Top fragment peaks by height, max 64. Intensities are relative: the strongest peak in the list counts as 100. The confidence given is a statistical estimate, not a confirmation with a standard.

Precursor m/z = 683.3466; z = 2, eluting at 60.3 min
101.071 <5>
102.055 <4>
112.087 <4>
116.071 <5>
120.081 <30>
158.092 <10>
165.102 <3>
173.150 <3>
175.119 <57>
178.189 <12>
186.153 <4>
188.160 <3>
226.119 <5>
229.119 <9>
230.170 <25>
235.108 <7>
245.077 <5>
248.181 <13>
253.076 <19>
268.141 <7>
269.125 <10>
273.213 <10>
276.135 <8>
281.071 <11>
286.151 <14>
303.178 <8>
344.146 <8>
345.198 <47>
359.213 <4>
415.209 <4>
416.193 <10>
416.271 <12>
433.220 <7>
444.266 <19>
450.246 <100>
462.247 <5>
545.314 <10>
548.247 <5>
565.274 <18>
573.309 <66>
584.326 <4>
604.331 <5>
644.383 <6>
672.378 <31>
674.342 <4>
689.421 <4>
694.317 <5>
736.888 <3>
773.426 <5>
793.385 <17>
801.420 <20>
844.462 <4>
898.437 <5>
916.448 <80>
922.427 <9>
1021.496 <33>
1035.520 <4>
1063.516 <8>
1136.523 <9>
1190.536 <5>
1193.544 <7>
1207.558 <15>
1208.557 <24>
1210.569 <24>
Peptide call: (+229.16)-DVEVEDFQR
Estimated probability: 0.99
Formula: C56[13C]4H93N14[15N]O21; Calculated mass: 1364.6775 Da; Mass error: +0.8 ppm; Organism: Homo sapiens; Precursor neutral mass: 1364.679 Da; Residues whose order the peaks leave open: none
Peak assignments: 175.119 is y1+, 303.178 is y2+, 450.246 is y3+, 565.274 is y4+, 694.317 is y5+, 793.385 is y6+, 922.427 is y7+, 1021.496 is y8+, 345.198 is b1+, 444.266 is b2+, 573.309 is b3+, 672.378 is b4+, 801.420 is b5+, 916.448 is b6+, 1063.516 is b7+, 158.092 is y1-NH3+, 286.151 is y2-NH3+, 433.220 is y3-NH3+, 548.247 is y4-NH3+, 898.437 is b6-H2O+, 416.271 is a2+, 545.314 is a3+, 644.383 is a4+, 773.426 is a5+, 1035.520 is a7+, 674.342 is parent-H2O++, 229.119 is int(VE), 245.077 is int(ED), 276.135 is int(FQ), 344.146 is int(VED), 101.071 is imm(Q), 102.055 is imm(E), 112.087 is imm(R-NH3), 120.081 is imm(F), 230.170 is tag ion

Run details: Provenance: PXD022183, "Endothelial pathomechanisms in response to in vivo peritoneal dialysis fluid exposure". In terms of species, the sample is from Homo sapiens. Digested with trypsin. Acquisition: HCD on Q Exactive.